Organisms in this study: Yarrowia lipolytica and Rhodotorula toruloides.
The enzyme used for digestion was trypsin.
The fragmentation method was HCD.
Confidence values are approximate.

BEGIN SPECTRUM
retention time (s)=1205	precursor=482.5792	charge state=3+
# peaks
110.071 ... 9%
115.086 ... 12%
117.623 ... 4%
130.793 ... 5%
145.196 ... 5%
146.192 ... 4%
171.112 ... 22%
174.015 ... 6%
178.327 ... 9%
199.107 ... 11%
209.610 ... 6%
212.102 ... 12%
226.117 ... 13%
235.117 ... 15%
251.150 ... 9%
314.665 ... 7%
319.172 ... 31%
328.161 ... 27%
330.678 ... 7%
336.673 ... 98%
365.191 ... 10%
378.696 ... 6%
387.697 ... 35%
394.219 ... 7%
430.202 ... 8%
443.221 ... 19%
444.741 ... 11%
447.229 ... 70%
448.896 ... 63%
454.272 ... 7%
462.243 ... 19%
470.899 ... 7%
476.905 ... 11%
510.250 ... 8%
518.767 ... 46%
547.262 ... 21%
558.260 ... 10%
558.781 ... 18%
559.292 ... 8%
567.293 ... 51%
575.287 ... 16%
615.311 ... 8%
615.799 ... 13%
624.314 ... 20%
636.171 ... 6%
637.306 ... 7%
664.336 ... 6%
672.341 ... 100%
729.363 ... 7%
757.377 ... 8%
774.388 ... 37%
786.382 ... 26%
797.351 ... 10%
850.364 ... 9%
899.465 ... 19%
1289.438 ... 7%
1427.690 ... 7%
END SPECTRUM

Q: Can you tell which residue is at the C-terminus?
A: Arginine, symbol R.

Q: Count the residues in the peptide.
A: 13 residues.

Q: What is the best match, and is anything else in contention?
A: TPNPHLNPQQGSR - 99%

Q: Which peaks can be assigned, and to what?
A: 319.17 [y_3] | 447.23 [y_4] | 575.29 [y_5] | 672.34 [y_6] | 336.67 [y_6^2] | 786.38 [y_7] | 899.47 [y_8] | 518.77 [y_9^2] | 567.29 [y_10^2] | 624.31 [y_11^2] | 448.90 [y_12^3] | 199.11 [b_2] | 547.26 [b_5] | 330.68 [b_6^2] | 774.39 [b_7] | 387.70 [b_7^2] | 430.20 [y_4-NH3] | 558.26 [y_5-NH3] | 328.16 [y_6-NH3^2] | 510.25 [y_9-NH3^2] | 558.78 [y_10-NH3^2] | 615.31 [y_11-H2O^2] | 615.80 [y_11-NH3^2] | 378.70 [b_7-H2O^2] | 171.11 [a_2] | 476.91 [prec-NH3^3] | 212.10 [internal-PN] | 226.12 [internal-PQ] | 235.12 [internal-PH] | 251.15 [internal-HL] | 365.19 [internal-HLN] | 462.24 [internal-NPHL] | 110.07 [H immonium]